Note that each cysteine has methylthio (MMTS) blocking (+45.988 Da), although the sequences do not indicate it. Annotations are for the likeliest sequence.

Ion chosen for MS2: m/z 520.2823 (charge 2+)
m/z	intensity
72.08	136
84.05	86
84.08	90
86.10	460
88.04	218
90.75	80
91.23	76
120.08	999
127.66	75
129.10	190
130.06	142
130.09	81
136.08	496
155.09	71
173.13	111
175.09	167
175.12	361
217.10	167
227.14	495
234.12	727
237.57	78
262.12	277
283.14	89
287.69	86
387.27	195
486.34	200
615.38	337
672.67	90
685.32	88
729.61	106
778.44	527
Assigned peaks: 175.12 -> y1 +R | 387.27 -> y3 +LV | 486.34 -> y4 +V | 615.38 -> y5 +E | 778.44 -> y6 +Y | 262.12 -> b2 +NF | 234.12 -> a2 | 72.08 -> imm V | 84.05 -> imm E-H2O | 86.10 -> imm L/I | 120.08 -> imm F | 136.08 -> imm Y
Candidate sequences: {"NFYEVLVR": "confident, 99%"}
Mods: none
Formula: C49H74N12O13
Monoisotopic mass: 1038.5498 Da
Error: +0.2 ppm
Share of listed intensity explained: 66%
Cleavages seen: 5 of 7
Source protein: Carboxypeptidase (LOC103515678, A0A1S3DC23)
Organism: Diaphorina citri
Measured neutral mass: 1038.550 Da
Order not shown by the fragments: N1-F2, L6-V7

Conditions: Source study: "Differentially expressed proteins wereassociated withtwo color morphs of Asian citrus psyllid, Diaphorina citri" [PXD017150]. Species: Diaphorina citri. Protease: trypsin. Tandem mass spectra were obtained on Q Exactive.